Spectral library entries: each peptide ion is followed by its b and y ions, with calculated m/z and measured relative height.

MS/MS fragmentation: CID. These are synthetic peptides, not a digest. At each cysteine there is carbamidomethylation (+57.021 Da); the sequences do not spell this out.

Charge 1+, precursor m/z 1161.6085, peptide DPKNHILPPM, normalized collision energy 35
341.182 (0.08) (b3)
344.164 (0.42) (y3)
455.225 (0.13) (b4)
457.248 (0.23) (y4)
570.332 (0.11) (y5)
592.284 (0.71) (b5)
705.368 (6.27) (b6)
707.391 (1.38) (y6)
818.452 (48.71) (b7)
821.434 (1.93) (y7)
915.505 (2.41) (b8)
949.529 (6.06) (y8)
1012.557 (0.95) (b9)
1046.582 (100.00) (y9)

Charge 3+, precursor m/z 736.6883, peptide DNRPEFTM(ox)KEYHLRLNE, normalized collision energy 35
230.077 (2.18) (b2)
242.119 (3.65) (b4(2+))
262.103 (4.89) (y2)
266.148 (2.05) (y4(2+))
322.690 (1.34) (y5(2+))
375.187 (10.78) (y3)
380.175 (2.71) (b6(2+))
386.178 (18.73) (b3)
391.219 (17.86) (y6(2+))
472.751 (21.19) (y7(2+))
483.231 (11.13) (b4)
504.216 (18.70) (b8(2+))
531.289 (39.55) (y4)
537.272 (19.35) (y8(2+))
568.264 (12.10) (b9(2+))
601.320 (39.89) (y9(2+))
612.274 (43.41) (b5)
632.785 (33.25) (b10(2+))
644.373 (91.11) (y5)
674.838 (24.60) (y10(2+))
714.317 (57.14) (b11(2+))
725.361 (46.72) (y11(2+))
759.342 (12.43) (b6)
781.432 (79.52) (y6)
782.846 (52.35) (b12(2+))
798.896 (18.89) (y12(2+))
839.388 (23.04) (b13(2+))
860.390 (28.44) (b7)
863.417 (11.56) (y13(2+))
911.943 (52.67) (y14(2+))
917.439 (24.62) (b14(2+))
944.495 (100.00) (y7)
973.981 (14.96) (b15(2+))
1007.425 (23.92) (b8)
1031.002 (15.36) (b16(2+))
1073.537 (42.33) (y8)
1135.520 (12.19) (b9)
1201.632 (11.01) (y9)
1264.563 (4.05) (b10)
1348.668 (0.84) (y10)
1427.626 (0.71) (b11)

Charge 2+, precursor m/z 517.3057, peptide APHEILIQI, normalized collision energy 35
169.097 (0.40) (b2)
218.103 (0.08) (b4(2+))
260.160 (17.37) (y2)
306.156 (18.18) (b3)
331.187 (0.51) (b6(2+))
373.245 (11.79) (y3)
387.729 (7.58) (b7(2+))
433.261 (3.29) (y7(2+))
435.199 (8.37) (b4)
451.758 (100.00) (b8(2+))
481.787 (1.81) (y8(2+))
486.329 (7.79) (y4)
548.283 (8.53) (b5)
599.413 (0.79) (y5)
661.367 (15.01) (b6)
728.455 (13.11) (y6)
774.451 (56.59) (b7)
865.514 (0.06) (y7)
902.509 (20.74) (b8)
962.567 (0.02) (y8)

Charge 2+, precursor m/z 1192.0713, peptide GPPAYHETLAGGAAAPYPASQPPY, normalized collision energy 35
376.187 (33.86) (y3)
486.235 (1.80) (b5)
504.245 (1.81) (y4)
591.277 (0.92) (y5)
623.294 (0.89) (b6)
647.315 (0.83) (b14(2+))
752.336 (1.01) (b7)
759.367 (35.96) (y7)
853.384 (4.19) (b8)
861.418 (1.04) (b18(2+))
896.936 (0.37) (b19(2+))
922.430 (6.92) (y8)
940.452 (1.38) (b20(2+))
966.468 (11.62) (b9)
1004.482 (10.22) (b21(2+))
1019.483 (75.29) (y9)
1030.989 (1.75) (y20(2+))
1037.505 (17.86) (b10)
1053.008 (6.24) (b22(2+))
1066.508 (1.34) (y21(2+))
1090.520 (29.98) (y10)
1094.526 (6.79) (b11)
1101.534 (6.19) (b23(2+))
1115.034 (3.24) (y22(2+))
1151.548 (11.44) (b12)
1161.557 (22.29) (y11)
1163.561 (4.43) (y23(2+))
1222.585 (16.20) (b13)
1232.595 (3.64) (y12)
1289.616 (4.42) (y13)
1293.622 (38.82) (b14)
1346.638 (14.66) (y14)
1364.659 (100.00) (b15)
1417.675 (6.48) (y15)
1461.712 (3.09) (b16)
1530.759 (1.65) (y16)
1624.775 (51.86) (b17)
1631.806 (0.88) (y17)
1721.828 (1.31) (b18)
1760.849 (1.92) (y18)
1792.865 (7.89) (b19)
1879.897 (4.34) (b20)
1897.908 (0.76) (y19)

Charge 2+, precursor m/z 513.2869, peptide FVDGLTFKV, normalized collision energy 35
246.181 (5.08) (y2)
247.144 (31.01) (b2)
304.194 (0.07) (y5(2+))
362.171 (9.80) (b3)
390.219 (0.41) (y7(2+))
393.250 (6.29) (y3)
419.193 (2.13) (b4)
439.753 (0.84) (y8(2+))
454.747 (6.09) (b8(2+))
494.297 (18.16) (y4)
532.277 (19.53) (b5)
607.381 (3.10) (y5)
633.324 (4.94) (b6)
664.403 (16.00) (y6)
779.430 (100.00) (y7)
780.393 (54.10) (b7)
878.498 (4.04) (y8)
908.488 (11.63) (b8)